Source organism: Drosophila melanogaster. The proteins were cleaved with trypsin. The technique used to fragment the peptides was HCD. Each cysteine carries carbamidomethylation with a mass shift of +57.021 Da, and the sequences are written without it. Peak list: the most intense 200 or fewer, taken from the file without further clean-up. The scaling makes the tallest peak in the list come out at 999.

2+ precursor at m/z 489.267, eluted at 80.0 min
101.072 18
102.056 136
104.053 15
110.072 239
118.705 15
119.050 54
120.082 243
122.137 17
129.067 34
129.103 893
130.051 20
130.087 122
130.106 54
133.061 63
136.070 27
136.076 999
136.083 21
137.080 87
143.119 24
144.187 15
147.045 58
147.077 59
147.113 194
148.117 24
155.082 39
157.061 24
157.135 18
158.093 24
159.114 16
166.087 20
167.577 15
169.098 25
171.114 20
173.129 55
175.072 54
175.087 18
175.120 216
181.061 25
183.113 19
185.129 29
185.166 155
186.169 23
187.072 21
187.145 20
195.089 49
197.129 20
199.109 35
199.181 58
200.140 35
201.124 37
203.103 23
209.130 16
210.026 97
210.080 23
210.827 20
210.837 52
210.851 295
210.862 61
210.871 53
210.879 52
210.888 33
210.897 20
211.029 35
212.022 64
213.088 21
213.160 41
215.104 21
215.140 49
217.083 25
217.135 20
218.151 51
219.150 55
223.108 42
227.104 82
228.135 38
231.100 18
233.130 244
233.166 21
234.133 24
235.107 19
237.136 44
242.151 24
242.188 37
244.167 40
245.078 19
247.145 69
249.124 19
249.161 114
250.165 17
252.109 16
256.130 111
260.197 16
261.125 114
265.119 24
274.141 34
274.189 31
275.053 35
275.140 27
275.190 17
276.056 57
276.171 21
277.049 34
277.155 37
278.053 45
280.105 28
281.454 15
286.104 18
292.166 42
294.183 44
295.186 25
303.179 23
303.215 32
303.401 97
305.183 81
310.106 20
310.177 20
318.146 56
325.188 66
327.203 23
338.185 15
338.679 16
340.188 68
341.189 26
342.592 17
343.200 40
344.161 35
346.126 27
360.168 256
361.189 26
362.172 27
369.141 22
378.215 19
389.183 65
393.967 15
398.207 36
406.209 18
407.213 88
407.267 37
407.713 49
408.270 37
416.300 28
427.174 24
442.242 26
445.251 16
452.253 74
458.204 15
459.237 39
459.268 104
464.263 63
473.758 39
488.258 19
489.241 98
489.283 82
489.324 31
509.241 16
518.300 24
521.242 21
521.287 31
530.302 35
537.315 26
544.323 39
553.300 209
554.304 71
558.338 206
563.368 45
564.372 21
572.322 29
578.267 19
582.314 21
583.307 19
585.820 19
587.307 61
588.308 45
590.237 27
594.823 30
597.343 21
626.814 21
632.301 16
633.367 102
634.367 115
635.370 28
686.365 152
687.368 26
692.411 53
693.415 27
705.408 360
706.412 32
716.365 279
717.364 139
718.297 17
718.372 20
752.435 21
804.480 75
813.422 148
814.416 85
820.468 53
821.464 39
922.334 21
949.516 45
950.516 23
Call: YKNLVHGF, 0.70
Measured neutral mass: 976.519 Da
Marked peaks: imm. Y at 136.076 | y3 at 360.168 | imm. F at 120.082 | imm. H at 110.072 | y6 at 686.365 | imm. Y iso1 at 137.080 | b3-NH3 at 389.183 | int. NLVH at 464.263 | y2 at 223.108 | b2 at 292.166 | y4 at 459.237 | y5 at 572.322 | b2-NH3 at 275.140 | y6 iso1 at 687.368 | int. NLV at 327.203 | y1 at 166.087 | b6²⁺ at 378.215 | b3 at 406.209